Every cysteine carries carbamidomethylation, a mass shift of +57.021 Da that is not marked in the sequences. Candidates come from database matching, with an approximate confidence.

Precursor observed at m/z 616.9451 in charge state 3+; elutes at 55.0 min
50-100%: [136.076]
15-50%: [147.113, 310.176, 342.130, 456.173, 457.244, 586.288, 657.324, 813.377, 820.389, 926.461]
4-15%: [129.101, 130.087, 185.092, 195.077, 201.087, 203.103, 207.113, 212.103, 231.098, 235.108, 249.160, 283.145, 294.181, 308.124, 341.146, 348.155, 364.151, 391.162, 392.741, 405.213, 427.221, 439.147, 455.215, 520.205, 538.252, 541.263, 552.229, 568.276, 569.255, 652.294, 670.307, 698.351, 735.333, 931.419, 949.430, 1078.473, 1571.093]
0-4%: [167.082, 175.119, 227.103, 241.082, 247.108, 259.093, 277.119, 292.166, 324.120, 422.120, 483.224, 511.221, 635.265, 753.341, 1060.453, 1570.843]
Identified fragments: y1 at 147.113, y2 at 310.176, y3 at 457.244, y4 at 586.288, y5 at 657.324, y6 at 820.389, y7 at 949.430, y8 at 1078.473, b2 at 212.103, b3 at 341.146, b4 at 456.173, b5 at 569.255, b6 at 670.307, y1-H2O at 129.101, y1-NH3 at 130.087, y2-H2O at 292.166, y4-H2O at 568.276, y7-H2O at 931.419, y8-H2O at 1060.453, b2-NH3 at 195.077, b3-NH3 at 324.120, b4-NH3 at 439.147, b5-NH3 at 552.229, b6-H2O at 652.294, b7-H2O at 753.341, a5 at 541.263, int(TT-H2O) at 185.092, int(AE) at 201.087, int(TT) at 203.103, int(YA-CO) at 207.113, int(PE) at 227.103, int(TE) at 231.098, int(YA) at 235.108, int(EE-H2O) at 241.082, int(EE) at 259.093, int(EF) at 277.119, int(PED) at 342.130, int(AEF) at 348.155, int(EYA) at 364.151, int(PEDI) at 455.215, int(YAEF) at 511.221, Imm-Y at 136.076
Candidate: NPEDITTEEYAEFYK, confident
Molecular formula: C83H117N17O31; Cleavages seen: 13 of 14; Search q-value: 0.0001; Neutral mass: 1847.813 Da; Residues whose order the peaks leave open: N1-P2

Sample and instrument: In terms of species, the sample is from Schistosoma mansoni. Sample details: material: esophageal fragment; time: adult, 45 days after mouse infection. Proteins were cut into peptides with trypsin.